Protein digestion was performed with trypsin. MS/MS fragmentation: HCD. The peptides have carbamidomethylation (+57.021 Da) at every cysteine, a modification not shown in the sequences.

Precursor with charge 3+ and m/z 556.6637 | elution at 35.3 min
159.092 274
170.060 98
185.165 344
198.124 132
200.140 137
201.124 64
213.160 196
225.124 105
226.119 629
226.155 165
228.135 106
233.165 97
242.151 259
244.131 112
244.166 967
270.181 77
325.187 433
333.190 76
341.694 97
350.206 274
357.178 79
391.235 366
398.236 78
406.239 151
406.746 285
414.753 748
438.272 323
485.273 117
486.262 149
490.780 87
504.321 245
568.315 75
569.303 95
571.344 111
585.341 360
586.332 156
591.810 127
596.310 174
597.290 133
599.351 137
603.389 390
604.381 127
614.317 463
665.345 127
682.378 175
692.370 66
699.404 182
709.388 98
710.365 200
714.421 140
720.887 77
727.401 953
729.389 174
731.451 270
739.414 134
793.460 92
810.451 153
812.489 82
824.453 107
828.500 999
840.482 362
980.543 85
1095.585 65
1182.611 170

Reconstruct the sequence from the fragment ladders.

Precursor (3+) at m/z 556.6637: neutral mass 1666.969 Da.

Reading from the C-terminal end, the y series starts at water plus a proton (19.018):
y2 244.166: +225.148 = a gap, perhaps K + P
y3 391.235: +147.069 = F
y4 504.321: +113.086 = L/I
y5 603.389: +99.068 = V
y6 731.451: +128.062 = Q
y7 828.500: +97.049 = P
Difference between MH+ and the last y ion: 839.48 = a gap, left open

Reading the b ions from the N-terminus, with a proton (1.007) as the start:
b2 242.151: +241.144 = a gap, perhaps L/I + Q
b3 357.178: +115.027 = D
b4 485.273: +128.095 = K
b5 614.317: +129.044 = E
b6 727.401: +113.084 = L/I
b7 840.482: +113.081 = L/I

These singly charged ions give only part of the sequence: [gap 241.144]DKELLPQVLF[gap 225.148]. Each L may be isoleucine.

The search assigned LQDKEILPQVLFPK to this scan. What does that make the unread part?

LQ accounts for the 241.144 gap (calc. 241.143).
PK accounts for the 225.148 gap (calc. 225.148).
Total: 1666.966 Da calculated, 1666.969 Da from the precursor.

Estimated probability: 99%
Ion assignments:
244.166: y2
391.235: y3
504.321: y4
603.389: y5
731.451: y6
828.500: y7
414.753: y7²⁺
242.151: b2
357.178: b3
485.273: b4
614.317: b5
727.401: b6
840.482: b7
226.155: y2-H2O
714.421: y6-NH3
406.239: y7-NH3²⁺
225.124: b2-NH3
596.310: b5-H2O
597.290: b5-NH3
709.388: b6-H2O
699.404: a6
812.489: a7
185.165: int. VL-CO
198.124: int. PQ-CO
200.140: int. QV-CO
213.160: int. VL
226.119: int. PQ
228.135: int. QV
244.131: int. DK
325.187: int. PQV
438.272: int. LPQV
585.341: int. PQVLF